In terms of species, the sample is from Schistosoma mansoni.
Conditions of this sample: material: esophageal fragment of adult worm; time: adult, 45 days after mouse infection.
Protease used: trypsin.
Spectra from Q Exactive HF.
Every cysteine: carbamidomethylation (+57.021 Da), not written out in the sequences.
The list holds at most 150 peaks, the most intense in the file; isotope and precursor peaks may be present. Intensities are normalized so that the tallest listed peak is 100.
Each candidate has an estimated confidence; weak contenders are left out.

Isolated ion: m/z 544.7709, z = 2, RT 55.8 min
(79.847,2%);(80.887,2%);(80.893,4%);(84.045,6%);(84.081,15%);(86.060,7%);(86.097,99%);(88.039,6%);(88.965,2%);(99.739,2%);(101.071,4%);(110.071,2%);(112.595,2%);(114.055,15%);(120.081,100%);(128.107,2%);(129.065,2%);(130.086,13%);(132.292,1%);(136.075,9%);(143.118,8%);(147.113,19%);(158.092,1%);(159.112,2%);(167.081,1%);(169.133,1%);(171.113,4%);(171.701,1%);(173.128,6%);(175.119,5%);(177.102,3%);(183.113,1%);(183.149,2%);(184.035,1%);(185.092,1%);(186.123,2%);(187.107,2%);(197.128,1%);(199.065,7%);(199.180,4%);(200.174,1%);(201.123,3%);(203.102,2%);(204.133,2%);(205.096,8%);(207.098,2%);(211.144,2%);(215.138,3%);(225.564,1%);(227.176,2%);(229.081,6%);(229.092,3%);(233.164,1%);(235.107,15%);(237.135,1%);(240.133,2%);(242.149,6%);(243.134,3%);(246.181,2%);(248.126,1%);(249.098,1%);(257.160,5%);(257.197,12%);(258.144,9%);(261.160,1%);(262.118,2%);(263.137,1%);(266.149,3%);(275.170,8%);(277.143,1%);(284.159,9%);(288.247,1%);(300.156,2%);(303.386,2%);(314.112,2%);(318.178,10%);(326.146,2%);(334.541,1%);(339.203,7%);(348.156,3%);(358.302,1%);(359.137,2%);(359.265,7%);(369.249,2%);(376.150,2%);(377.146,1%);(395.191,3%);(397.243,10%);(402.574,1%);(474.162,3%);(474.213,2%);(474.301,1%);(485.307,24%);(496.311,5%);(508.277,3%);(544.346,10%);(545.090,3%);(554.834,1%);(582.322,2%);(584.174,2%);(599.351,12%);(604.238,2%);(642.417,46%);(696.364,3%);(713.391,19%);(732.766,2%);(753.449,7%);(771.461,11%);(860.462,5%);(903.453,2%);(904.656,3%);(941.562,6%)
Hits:
* (+42.01)-ADFNNPLQK (0.99)
Mods: acetylation on the N-terminus
Molecular formula: C48H73N13O16
Calculated mass: 1087.5298 Da
Precursor error: -2.4 ppm
Explained intensity: 57%
Precursor neutral mass: 1087.527 Da
Order taken from the database: P6-L7
Peak assignments:
m/z 84.045: Imm-Q-17
m/z 84.081: Imm-K-17
m/z 86.060: a1
m/z 86.097: Imm-L/I
m/z 88.039: Imm-D
m/z 101.071: Imm-Q
m/z 114.055: b1
m/z 120.081: Imm-F
m/z 130.086: y1-17
m/z 147.113: y1
m/z 183.149: internal-PL-28
m/z 211.144: internal-PL
m/z 229.081: b2
m/z 229.092: internal-NN
m/z 242.149: internal-LQ
m/z 257.160: y2-18
m/z 258.144: y2-17
m/z 262.118: internal-FN
m/z 275.170: y2
m/z 326.146: internal-NNP
m/z 339.203: internal-PLQ
m/z 348.156: a3
m/z 376.150: b3
m/z 377.146: internal-DFN
m/z 485.307: y4
m/z 582.322: y5-17
m/z 599.351: y5
m/z 604.238: b5
m/z 696.364: y6-17
m/z 713.391: y6
m/z 860.462: y7
Apparently also in the isolation window: FGIEPSVLVK/2 at m/z 544.82, with b2 205.096, y2 246.181, b3 318.178, y3 359.265, y6 642.417, y7 771.461, y9 941.562